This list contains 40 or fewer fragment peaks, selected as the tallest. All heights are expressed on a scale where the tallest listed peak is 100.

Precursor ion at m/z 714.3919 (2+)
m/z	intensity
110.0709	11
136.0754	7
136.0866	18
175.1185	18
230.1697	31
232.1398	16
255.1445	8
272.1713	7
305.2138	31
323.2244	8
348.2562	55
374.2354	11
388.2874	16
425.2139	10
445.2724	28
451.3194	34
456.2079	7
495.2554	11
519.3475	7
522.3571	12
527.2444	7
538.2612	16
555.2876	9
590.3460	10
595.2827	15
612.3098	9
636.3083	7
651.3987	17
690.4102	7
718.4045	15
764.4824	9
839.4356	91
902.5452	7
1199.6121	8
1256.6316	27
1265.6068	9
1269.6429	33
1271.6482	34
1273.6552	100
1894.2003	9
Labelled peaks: 451.3194 y1, 522.3571 y2, 651.3987 y3, 764.4824 y4, 456.2079 b1, 527.2444 b2, 374.2354 y4-NH3 2+, 636.3083 a3, 110.0709 immonium H, 305.2138 tag ion
Possible identities:
* [+304.2071]-C[+47.9847]AHIEAK[+304.2071] - possible, 40%

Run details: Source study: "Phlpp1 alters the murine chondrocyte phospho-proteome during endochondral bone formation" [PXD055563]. The sample comes from Mus musculus. Experimental condition: material: chondrocytes; extract: total protein (unenriched); fraction: 09. Peptides were produced with trypsin as the protease. The instrument was Orbitrap Fusion Lumos.